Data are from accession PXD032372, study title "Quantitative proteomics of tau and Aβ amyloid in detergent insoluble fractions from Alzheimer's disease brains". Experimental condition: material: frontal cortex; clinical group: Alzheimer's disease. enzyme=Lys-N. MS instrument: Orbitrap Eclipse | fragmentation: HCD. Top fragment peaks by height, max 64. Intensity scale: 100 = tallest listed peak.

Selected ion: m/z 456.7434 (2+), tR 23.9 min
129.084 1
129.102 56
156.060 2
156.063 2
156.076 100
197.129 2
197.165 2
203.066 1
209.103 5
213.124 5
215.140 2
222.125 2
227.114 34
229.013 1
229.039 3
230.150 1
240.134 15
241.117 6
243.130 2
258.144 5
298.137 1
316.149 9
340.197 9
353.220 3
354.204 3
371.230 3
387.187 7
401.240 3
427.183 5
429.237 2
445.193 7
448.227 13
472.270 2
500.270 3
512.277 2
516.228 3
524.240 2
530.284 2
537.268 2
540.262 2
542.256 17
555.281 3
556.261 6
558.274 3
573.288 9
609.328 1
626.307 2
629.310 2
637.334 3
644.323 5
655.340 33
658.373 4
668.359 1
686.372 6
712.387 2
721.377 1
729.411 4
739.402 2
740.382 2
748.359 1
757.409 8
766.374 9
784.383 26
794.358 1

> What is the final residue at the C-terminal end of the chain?
H = histidine.

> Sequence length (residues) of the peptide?
The peptide has 8 residues.

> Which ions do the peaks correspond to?
156.076 y1 +H | 227.114 y2 +A | 340.197 y3 +I | 542.256 y5 +SD | 655.340 y6 +L | 784.383 y7 +E | 258.144 b2 +KE | 371.230 b3 +L | 573.288 b5 +SD | 686.372 b6 +I | 757.409 b7 +A | 209.103 y2-H2O | 637.334 y6-H2O | 766.374 y7-H2O | 240.134 b2-H2O | 241.117 b2-NH3 | 353.220 b3-H2O | 354.204 b3-NH3 | 555.281 b5-H2O | 556.261 b5-NH3 | 668.359 b6-H2O | 739.402 b7-H2O | 740.382 b7-NH3 | 230.150 a2 | 658.373 a6 | 729.411 a7 | 448.227 precursor-NH3 2+ | 203.066 internal SD | 298.137 internal LSD-H2O | 316.149 internal LSD | 387.187 internal SDIA | 429.237 internal LSDI | 445.193 internal ELSD

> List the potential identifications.
KELSDIAH (99%)